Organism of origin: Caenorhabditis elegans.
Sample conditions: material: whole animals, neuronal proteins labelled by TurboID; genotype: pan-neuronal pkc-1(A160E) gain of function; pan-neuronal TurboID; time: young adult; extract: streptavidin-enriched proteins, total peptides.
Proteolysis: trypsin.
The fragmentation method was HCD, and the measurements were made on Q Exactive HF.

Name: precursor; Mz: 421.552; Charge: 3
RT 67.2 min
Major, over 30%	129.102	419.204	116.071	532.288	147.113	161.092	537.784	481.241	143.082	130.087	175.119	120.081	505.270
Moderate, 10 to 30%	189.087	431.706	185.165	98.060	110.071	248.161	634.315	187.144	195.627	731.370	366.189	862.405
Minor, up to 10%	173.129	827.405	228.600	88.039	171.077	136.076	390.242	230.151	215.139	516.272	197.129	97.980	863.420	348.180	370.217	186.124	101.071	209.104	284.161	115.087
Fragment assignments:
m/z 88.04: D immonium
m/z 120.08: F immonium
m/z 175.12: y1
m/z 195.63: y3^2
m/z 366.19: y6^2
m/z 390.24: y3
m/z 419.20: b3
m/z 505.27: y4
m/z 532.29: b4
m/z 634.32: y5
m/z 731.37: y6
Top candidate: RFDLPEDSKR, high, 90%
Mods: none | Elemental formula: C54H87N17O18 | Share of listed intensity explained: 31% | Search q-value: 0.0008 | Source protein: SAP domain-containing protein (CELE_Y53G8AR.6, Q9N3G0) | Position in protein: 153-162